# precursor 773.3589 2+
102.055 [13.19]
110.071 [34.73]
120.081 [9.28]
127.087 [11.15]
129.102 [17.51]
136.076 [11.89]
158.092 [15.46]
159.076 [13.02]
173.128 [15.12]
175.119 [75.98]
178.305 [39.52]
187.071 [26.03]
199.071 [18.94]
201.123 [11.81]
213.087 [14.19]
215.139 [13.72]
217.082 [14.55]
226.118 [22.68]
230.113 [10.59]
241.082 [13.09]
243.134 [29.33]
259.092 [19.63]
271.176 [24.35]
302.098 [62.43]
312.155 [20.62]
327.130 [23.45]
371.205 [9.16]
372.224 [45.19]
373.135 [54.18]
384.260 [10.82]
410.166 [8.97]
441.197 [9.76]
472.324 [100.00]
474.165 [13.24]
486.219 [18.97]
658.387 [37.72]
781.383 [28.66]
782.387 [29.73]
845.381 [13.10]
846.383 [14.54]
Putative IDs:
1) ESLEELPDNM[Oxidation]PQK, 0.70
Neutral mass: 1544.703 Da
Fragment ions:
| m/z | ion |
|---|---|
| 372.22 | y3 |
| 845.38 | y7 |
| 217.08 | b2 |
| 129.10 | y1-H2O |
| 781.38 | y7-CH4SO |
| 199.07 | b2-H2O |
| 312.16 | b3-H2O |
| 441.20 | b4-H2O |
| 102.06 | a1 |

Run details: The biological source of the sample is Scylla paramamosain. The protease here was trypsin. The instrument in this experiment was Orbitrap Fusion Lumos; ions were fragmented by HCD.